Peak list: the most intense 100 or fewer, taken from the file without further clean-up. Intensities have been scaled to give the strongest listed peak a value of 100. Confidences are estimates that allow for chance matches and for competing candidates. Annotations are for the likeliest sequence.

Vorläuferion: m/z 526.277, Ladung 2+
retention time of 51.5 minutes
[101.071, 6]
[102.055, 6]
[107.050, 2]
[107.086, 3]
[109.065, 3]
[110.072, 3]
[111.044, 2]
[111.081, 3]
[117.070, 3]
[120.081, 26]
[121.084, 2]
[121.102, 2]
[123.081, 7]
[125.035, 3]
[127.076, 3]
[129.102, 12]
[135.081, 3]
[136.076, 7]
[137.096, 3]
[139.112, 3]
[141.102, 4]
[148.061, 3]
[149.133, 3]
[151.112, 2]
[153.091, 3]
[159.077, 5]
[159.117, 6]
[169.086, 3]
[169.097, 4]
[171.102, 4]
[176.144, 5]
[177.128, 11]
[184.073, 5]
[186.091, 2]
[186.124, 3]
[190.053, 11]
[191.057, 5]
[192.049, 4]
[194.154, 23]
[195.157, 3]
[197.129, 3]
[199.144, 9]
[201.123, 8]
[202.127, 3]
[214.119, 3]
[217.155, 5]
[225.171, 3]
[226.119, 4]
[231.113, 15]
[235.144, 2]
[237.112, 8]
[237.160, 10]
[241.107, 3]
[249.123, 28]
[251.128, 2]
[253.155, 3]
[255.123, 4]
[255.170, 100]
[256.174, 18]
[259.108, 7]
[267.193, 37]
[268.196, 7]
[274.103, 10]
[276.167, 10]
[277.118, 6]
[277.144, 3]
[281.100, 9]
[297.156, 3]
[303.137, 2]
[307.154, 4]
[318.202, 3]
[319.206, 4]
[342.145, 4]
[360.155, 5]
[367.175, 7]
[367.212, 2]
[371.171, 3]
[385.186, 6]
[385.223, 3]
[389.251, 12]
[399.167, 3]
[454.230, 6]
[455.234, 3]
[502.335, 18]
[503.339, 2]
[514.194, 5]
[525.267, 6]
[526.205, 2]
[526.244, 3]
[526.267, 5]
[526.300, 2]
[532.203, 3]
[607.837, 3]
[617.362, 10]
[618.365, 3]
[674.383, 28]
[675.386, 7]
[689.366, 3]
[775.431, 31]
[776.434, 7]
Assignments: 276.167 (y(2) +RT); 389.251 (y(3) +L); 502.335 (y(4) +I); 617.362 (y(5) +D); 674.383 (y(6) +G); 775.431 (y(7) +T); 277.118 (b(2) +EF); 259.108 (b(2)-H2O); 360.155 (b(3)-H2O); 532.203 (b(5)-H2O); 102.055 (a(1)); 249.123 (a(2)); 274.103 (internal-TGD); 120.081 (immonium F); 121.084 (immonium F 13C); 503.339 (y(4) 13C); 618.365 (y(5) 13C); 675.386 (y(6) 13C); 776.434 (y(7) 13C)
Likeliest peptide: EFTGDILRT 0.99
Modifications: none
Calculated mass: 1050.5346 Da
Explained intensity: 30%
Backbone bonds with an ion: 6 of 8
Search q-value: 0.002
Order taken from the database: E1-F2, R8-T9

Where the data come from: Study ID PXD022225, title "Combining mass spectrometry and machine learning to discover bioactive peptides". The biological material was derived from Mus musculus. The sample: material: brain; strain: C57BL/KS; genotype: Lepr db/+; health: lean control; time: age 15 weeks. Enzyme field: none; sample not digested. The data were collected using HCD fragmentation.